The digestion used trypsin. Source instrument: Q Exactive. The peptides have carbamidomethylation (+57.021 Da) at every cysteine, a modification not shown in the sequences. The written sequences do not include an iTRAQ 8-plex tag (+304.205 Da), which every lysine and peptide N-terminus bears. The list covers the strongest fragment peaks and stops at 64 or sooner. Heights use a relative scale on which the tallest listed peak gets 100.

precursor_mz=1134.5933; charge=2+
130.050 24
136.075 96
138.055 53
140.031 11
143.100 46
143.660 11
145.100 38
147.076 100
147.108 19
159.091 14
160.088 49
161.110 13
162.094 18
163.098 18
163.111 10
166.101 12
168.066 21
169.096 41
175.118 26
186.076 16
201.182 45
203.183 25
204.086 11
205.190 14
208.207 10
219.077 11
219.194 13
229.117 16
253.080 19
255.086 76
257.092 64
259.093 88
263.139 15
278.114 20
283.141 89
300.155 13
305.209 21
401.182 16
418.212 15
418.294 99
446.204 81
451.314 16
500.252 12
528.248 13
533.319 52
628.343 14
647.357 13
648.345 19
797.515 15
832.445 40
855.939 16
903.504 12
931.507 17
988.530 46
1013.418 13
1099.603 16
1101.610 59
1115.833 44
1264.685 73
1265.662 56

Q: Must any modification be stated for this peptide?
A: No reportable modification.

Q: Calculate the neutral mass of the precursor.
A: That works out to 2267.172 Da: (m/z − 1.00728) × 2.

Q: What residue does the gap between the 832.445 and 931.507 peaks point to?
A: The spacing of 99.062 matches valine (V), whose residue mass is 99.068.

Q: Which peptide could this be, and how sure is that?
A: LDNGQVGLYPANYVEAIQ (prob. 99%)

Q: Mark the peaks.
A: 147.076 (y1), 418.294 (b1), 136.075 (immonium Y), 283.141 (int PAN), 446.204 (int YPAN), 1264.685 (b9), 1101.610 (b8), 533.319 (b2), 988.530 (b7), 832.445 (b5), 130.050 (y1-17), 305.209 (tag ion), 931.507 (b6), 647.357 (b3), 300.155 (int VEA)

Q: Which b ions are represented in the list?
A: b1, b2, b3, b5, b6, b7, b8 and b9.